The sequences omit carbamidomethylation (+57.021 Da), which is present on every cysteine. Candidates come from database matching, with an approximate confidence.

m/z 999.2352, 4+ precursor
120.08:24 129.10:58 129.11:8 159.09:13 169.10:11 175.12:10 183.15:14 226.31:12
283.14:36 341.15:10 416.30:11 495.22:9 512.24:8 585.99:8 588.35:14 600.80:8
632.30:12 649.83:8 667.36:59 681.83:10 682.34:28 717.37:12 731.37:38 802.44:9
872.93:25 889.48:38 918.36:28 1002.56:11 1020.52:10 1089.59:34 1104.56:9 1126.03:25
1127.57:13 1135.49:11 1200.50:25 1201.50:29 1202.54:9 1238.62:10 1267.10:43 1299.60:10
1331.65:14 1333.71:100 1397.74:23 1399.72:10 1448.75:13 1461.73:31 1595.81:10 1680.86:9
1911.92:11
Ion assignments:
* 175.12 = y1
* 416.30 = y3
* 588.35 = y5
* 802.44 = y7
* 889.48 = y8
* 1002.56 = y9
* 1089.59 = y10
* 1333.71 = y12
* 667.36 = y12 2+
* 1448.75 = y13
* 1595.81 = y14
* 1126.03 = y19 2+
* 1267.10 = y22 2+
* 632.30 = b11 2+
* 681.83 = b12 2+
* 1461.73 = b13
* 731.37 = b13 2+
* 169.10 = PA internal
* 283.14 = PAN internal
* 341.15 = PDQ internal
* 495.22 = PANPD internal
* 120.08 = F immonium
* 159.09 = W immonium
Top hit: KVVSFVGM(ox)HM(ox)DVVPANPDQWEFDPFSLSVDGDKLR (very likely, 90%)
Elemental formula: C179H269N45O55S2
Theoretical neutral mass: 3992.9077 Da
Explained intensity: 58%
Measured neutral mass: 3992.912 Da
Stretches of unproven order: K1-D11, P14-N16, P17-E21, P24-F25, V29-D30, G31-D32, K33-L34

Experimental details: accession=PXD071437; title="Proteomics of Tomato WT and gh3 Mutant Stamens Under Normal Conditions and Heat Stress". In terms of species, the sample is from Solanum lycopersicum. Conditions of this sample: strain: Micro-Tom; material: stamens from 10 mm floral buds. Cleavage enzyme: trypsin. Run on Q Exactive.